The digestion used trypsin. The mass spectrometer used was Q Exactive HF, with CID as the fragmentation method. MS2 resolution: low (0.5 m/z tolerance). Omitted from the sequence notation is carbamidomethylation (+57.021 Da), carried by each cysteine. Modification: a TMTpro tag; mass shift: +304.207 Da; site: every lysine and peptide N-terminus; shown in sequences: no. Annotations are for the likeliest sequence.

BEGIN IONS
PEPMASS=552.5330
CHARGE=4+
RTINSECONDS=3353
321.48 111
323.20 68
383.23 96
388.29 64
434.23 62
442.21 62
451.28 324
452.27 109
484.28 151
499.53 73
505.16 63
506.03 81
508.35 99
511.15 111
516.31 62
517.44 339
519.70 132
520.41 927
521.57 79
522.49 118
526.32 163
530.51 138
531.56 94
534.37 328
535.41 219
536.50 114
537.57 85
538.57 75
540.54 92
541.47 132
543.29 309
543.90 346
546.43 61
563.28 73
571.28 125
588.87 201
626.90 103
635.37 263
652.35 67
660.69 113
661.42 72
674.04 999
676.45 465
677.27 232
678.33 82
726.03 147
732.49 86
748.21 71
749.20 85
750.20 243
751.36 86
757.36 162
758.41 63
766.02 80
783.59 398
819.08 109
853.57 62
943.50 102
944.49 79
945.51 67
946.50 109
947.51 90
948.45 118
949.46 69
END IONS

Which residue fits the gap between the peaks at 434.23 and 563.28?
The two peaks differ by 129.05; this matches glutamate (E), residue mass 129.04.

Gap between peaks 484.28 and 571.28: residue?
The residue mass of serine (S) is 87.03, which matches the gap of 87.00.

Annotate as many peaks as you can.
- y3 +AHR, 383.23
- y4 +T, 484.28
- y5 +S, 571.28
- y7 +DA, 757.36
- y12 2+, 660.69
- y14 2+ +PL, 766.02
- y14 3+, 511.15
- b1 +E, 434.23
- b2 +E, 563.28
- b8 2+, 626.90
- b9 2+ +V, 676.45
- b10 2+ +V, 726.03
- b11 2+ +D, 783.59
- b12 2+ +A, 819.08
- b15 2+ +STA, 948.45
- b13-H2O 2+, 853.57
- y7 isotope, 758.41

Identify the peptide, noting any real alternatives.
EENPLNHNVVDASTAHR
Reliability: 99%

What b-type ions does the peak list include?
b1, b2, b8, b9, b10, b11, b12 and b15.

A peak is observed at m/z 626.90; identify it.
You are looking at b8 2+ at m/z 626.90, which corresponds to the first 8 residues (EENPLNHN), charge 2+.

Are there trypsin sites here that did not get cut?
No missed sites.

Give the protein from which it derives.
BCL-6 corepressor (BCOR, Q6W2J9), residues 47 to 63.